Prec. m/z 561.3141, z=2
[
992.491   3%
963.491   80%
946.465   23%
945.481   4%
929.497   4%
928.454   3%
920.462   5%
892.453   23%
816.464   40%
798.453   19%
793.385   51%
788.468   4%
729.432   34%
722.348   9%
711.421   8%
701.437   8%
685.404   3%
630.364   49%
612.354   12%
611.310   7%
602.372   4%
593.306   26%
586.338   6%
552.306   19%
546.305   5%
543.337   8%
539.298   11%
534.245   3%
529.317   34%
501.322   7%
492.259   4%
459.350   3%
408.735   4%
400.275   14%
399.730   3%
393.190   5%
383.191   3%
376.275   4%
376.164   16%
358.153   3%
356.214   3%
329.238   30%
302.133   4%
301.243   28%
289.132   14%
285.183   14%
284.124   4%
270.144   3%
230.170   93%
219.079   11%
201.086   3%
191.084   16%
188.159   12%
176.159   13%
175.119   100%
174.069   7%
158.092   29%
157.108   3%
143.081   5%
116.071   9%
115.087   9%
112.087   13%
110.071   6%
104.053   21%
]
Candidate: [+229.1629]-VAETVSMR (99%)
Chemical formula: C44[13C]4H85N12[15N]O15S | Calculated mass: 1120.6113 Da | Bonds covered: 7 of 7 | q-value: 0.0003 | Protein match: Coiled-coil domain-containing protein 105 (NEMVEDRAFT_v1g195162, A7T0F2) | Position in protein: 261-268
Ion assignments:
y1 175.119
cleaved tag 230.170
y7 793.385
b4 630.364
b6 816.464
b3 529.317
b5 729.432
b1 329.238
y1-NH3 158.092
a1 301.243
y5 593.306
immonium M 104.053
precursor-H2O²⁺ 552.306
b6-H2O 798.453
int SM-CO 191.084
y3-NH3 376.164
b2 400.275
y2-NH3 289.132
immonium R-NH3 112.087
b4-H2O 612.354
int SM 219.079
y6 722.348
b5-H2O 711.421
a5 701.437
a3 501.322
y3 393.190
int AET 302.133
y4 492.259
b7-H2O 929.497
a4 602.372
a6 788.468
int AET-H2O 284.124
y1-H2O 157.108
int AE 201.086

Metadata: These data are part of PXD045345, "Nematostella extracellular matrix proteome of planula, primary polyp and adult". The sample was sourced from Nematostella vectensis. Recorded for this sample: material: decellularized mesoglea (extracellular matrix). Proteolytic enzyme: trypsin. Spectra were acquired on Q Exactive.